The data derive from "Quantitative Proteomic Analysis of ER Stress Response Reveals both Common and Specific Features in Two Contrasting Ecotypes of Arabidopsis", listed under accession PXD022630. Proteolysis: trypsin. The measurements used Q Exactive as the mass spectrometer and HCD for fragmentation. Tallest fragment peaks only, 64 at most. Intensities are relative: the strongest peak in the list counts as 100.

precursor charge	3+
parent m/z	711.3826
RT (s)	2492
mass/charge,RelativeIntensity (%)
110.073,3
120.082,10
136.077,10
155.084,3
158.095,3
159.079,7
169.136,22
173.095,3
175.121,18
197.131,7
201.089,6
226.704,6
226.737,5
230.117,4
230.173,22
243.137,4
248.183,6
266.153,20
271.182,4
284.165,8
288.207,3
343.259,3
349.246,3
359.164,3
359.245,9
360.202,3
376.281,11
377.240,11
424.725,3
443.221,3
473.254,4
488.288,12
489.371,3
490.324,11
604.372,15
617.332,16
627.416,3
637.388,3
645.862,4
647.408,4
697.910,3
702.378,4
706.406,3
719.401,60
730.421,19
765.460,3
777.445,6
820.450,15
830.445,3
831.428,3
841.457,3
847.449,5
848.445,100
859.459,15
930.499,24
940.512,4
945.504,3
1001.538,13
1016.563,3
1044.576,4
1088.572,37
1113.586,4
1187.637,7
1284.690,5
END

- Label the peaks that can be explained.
  175.121 = y1 +R, 288.207 = y2 +I, 359.245 = y3 +A, 488.288 = y4 +E, 617.332 = y5 +E, 730.421 = y6 +L, 859.459 = y7 +E, 930.499 = y8 +A, 1001.538 = y9 +A, 1088.572 = y10 +S, 1187.637 = y11 +V, 1284.690 = y12 +P, 377.240 = b1 +(+229.16)-F, 490.324 = b2 +L, 604.372 = b3 +N, 719.401 = b4 +D, 848.445 = b5 +E, 945.504 = b6 +P, 1044.576 = b7 +V, 158.095 = y1-NH3, 271.182 = y2-NH3, 841.457 = y7-H2O, 702.378 = b4-NH3, 1113.586 = b8-H2O, 349.246 = a1, 820.450 = a5, 1016.563 = a7, 159.079 = int(SA), 169.136 = int(PV-CO), 173.095 = int(AE-CO), 197.131 = int(PV), 201.089 = int(AE), 230.117 = int(SAA), 243.137 = int(EL), 266.153 = int(PVS-H2O), 284.165 = int(PVS), 359.164 = int(SAAE), 443.221 = int(AELE), 120.082 = imm F, 230.173 = intact tag

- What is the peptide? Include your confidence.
  (+229.16)-FLNDEPVSAAELEEAIR (firm)
Probably co-isolated: (+229.16)-YLAEAYVQAMQFNK(+229.16), 3+, precursor 712.06. Ions: 376.281 = y1, 637.388 = y3, 706.406 = b4, 765.460 = y4, 777.445 = b5, 940.512 = b6